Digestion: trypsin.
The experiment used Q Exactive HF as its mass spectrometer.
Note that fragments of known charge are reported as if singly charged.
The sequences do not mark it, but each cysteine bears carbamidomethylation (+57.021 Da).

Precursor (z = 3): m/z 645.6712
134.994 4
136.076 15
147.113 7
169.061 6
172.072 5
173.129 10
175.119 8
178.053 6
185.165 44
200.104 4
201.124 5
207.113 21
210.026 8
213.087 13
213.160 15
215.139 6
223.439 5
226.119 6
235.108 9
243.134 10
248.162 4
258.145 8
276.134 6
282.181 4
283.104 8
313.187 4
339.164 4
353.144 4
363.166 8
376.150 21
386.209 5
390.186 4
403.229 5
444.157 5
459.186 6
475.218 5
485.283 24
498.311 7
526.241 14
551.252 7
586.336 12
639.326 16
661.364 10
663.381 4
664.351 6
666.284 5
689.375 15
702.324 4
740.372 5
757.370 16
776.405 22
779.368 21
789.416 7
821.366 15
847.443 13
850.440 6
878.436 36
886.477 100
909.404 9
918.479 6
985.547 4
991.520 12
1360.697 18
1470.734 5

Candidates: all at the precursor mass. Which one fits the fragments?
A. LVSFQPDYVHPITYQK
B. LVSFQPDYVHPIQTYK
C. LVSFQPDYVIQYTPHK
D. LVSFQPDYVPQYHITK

D

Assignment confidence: 99%
Fragment annotation: y_1 = 147.113, y_2 = 248.162, y_4 = 498.311, y_5 = 661.364, y_6 = 789.416, y_7 = 886.477, y_8 = 985.547, y_11 = 1360.697, b_2 = 213.160, y_6-H2O++ = 386.209, y_12-H2O = 1470.734, b_3-H2O = 282.181, b_13-NH3++ = 779.368, a_2 = 185.165, internal SFQ = 363.166, internal PDY = 376.150, internal PDYV = 475.218, internal PQYH = 526.241, internal PQYHI = 639.326, internal PQYHIT = 740.372, immonium Y = 136.076